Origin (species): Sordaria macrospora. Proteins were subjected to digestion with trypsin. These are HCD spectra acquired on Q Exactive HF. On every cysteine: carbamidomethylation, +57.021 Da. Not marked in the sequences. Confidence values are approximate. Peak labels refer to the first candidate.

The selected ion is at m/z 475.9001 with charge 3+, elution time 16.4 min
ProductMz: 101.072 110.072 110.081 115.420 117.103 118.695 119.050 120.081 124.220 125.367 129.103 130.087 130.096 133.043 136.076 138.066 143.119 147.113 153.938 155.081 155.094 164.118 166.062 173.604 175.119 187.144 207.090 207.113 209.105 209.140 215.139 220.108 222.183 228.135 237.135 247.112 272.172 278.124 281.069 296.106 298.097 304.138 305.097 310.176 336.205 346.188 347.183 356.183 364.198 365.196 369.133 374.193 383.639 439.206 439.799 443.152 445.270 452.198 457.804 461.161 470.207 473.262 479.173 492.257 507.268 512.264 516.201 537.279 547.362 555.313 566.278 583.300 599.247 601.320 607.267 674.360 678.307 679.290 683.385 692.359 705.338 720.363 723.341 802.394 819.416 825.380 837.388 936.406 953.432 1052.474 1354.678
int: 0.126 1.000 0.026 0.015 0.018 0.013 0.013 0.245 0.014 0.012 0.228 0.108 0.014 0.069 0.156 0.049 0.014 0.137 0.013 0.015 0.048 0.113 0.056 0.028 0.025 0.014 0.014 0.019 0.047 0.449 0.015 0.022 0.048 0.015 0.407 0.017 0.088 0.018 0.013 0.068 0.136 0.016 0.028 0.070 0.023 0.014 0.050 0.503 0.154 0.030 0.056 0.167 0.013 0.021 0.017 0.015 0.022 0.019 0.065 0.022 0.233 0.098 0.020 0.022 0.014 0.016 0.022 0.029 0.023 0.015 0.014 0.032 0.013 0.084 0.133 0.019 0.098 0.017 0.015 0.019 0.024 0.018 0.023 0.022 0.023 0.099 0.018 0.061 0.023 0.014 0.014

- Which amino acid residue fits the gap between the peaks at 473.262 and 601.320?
  The distance between the peaks is 128.058, which fits the residue mass of glutamine (Q), 128.059.

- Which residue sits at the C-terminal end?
  Lysine (K)

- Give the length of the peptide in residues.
  A total of 11 residues.

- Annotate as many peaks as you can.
  * 147.113 = y1
* 310.176 = y2
* 470.207 = y3
* 607.267 = y4
* 304.138 = y4++
* 678.307 = y5
* 825.380 = y6
* 953.432 = y7
* 237.135 = b2
* 374.193 = b3
* 473.262 = b4
* 601.320 = b5
* 129.103 = y1-H2O
* 130.087 = y1-NH3
* 452.198 = y3-H2O
* 936.406 = y7-NH3
* 356.183 = b3-H2O
* 802.394 = b7-NH3
* 209.140 = a2
* 445.270 = a4
* 209.105 = internal AH
* 228.135 = internal VQ
* 298.097 = internal HC
* 336.205 = internal VHV
* 365.196 = internal HVQ
* 369.133 = internal AHC
* 461.161 = internal HCY
* 512.264 = internal HVQF
* 516.201 = internal FAHC
* 101.072 = immonium Q
* 110.072 = immonium H
* 120.081 = immonium F
* 133.043 = immonium C(cam)
* 136.076 = immonium Y

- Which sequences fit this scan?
  HVHVQFAHCYK
Certainty: near certain, 99%
Also possible: n/a

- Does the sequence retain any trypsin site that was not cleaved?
  No, none.

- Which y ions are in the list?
  y1, y2, y3, y4, y5, y6 and y7.

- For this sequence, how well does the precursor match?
  Error in ppm: +0.9 (calculated m/z 475.8997).